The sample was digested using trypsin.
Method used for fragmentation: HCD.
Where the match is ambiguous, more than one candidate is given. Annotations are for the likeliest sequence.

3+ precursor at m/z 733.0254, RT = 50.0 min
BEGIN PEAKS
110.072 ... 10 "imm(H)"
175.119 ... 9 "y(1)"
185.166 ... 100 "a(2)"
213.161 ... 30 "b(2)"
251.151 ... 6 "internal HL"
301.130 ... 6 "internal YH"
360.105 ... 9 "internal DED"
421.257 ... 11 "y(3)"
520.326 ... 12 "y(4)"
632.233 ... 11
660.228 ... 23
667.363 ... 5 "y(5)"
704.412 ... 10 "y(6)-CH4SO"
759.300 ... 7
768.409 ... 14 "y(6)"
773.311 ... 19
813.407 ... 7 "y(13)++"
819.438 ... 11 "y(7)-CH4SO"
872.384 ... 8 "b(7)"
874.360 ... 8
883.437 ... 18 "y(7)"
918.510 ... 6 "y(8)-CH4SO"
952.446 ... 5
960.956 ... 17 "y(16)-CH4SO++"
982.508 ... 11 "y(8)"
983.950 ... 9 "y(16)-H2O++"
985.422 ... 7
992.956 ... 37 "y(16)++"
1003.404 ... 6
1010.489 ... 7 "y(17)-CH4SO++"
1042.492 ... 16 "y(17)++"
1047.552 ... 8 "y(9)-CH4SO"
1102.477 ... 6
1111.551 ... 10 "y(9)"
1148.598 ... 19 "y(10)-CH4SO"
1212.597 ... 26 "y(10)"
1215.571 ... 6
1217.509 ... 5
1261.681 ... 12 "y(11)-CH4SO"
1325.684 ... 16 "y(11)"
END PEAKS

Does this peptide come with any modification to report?
Yes. The peptide carries the following: oxidation on M14.

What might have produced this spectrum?
IVDEDYHLTEVDTM(+15.99)VFVR (high)